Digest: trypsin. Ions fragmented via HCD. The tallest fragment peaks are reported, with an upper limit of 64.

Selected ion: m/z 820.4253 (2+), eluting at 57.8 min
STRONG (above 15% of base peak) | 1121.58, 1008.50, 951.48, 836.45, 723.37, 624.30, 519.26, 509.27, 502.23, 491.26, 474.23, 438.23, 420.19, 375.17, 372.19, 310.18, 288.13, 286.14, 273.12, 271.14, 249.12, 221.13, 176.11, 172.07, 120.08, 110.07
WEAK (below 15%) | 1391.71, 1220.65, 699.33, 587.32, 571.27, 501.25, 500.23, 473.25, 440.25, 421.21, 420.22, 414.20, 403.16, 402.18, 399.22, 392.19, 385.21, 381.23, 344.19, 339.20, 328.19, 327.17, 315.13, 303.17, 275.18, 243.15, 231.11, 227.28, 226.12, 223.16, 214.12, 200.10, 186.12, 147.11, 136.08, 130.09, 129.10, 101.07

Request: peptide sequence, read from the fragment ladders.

Precursor (2+) at m/z 820.4253: neutral mass 1638.836 Da.

Reading the y ions from the C-terminus, with water plus a proton (19.018) as the start:
y1 147.11: +128.09 = K
y2 310.18: +163.07 = Y
y3 438.23: +128.05 = Q
y4 509.27: +71.04 = A
y5 624.30: +115.03 = D
y6 723.37: +99.07 = V
y7 836.45: +113.08 = L/I
y8 951.48: +115.03 = D
y9 1008.50: +57.02 = G
y10 1121.58: +113.08 = L/I
y11 1220.65: +99.07 = V
y13 1391.71: +171.06 = a gap that may be G + N (this step gives no order)
Between the last y ion and the whole peptide (MH+): 248.13 = a gap that may be F + T (this step gives no order)

The b series goes from the N-terminus, and its starting value is a proton (1.007):
b2 249.12: +248.11 = a gap that may be F + T (this step gives no order)
b4 420.19: +171.07 = a gap that may be G + N (this step gives no order)
b5 519.26: +99.07 = V

Result: <gap 248.11><gap 171.07>VLGDLVDAQYK, incomplete where a mass is shown. Each L may be isoleucine.

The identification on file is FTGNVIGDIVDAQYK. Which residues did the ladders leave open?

FT weighs 248.116, for the gap of 248.11.
GN weighs 171.064, for the gap of 171.07.
Peptide mass: 1638.825 Da (calculated).

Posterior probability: 99%
Ion assignments: 101.07 (imm(Q)), 120.08 (imm(F)), 129.10 (y1-H2O), 130.09 (y1-NH3), 136.08 (imm(Y)), 147.11 (y1), 172.07 (int GN), 186.12 (int NV-CO), 200.10 (int AQ), 214.12 (int NV), 221.13 (a2), 231.11 (b2-H2O), 249.12 (b2), 271.14 (int GNV), 273.12 (int TGN), 286.14 (int IGD), 288.13 (b3-H2O), 310.18 (y2), 315.13 (int DAQ), 328.19 (int DIV), 372.19 (int TGNV), 385.21 (int VIGD), 392.19 (a4), 399.22 (int IGDI), 402.18 (b4-H2O), 403.16 (b4-NH3), 414.20 (int VDAQ), 420.19 (b4), 420.22 (y3-H2O), 421.21 (y3-NH3), 438.23 (y3), 491.26 (y4-H2O), 501.25 (b5-H2O), 502.23 (b5-NH3), 509.27 (y4), 519.26 (b5), 624.30 (y5), 723.37 (y6), 836.45 (y7), 951.48 (y8), 1008.50 (y9), 1121.58 (y10), 1220.65 (y11), 1391.71 (y13)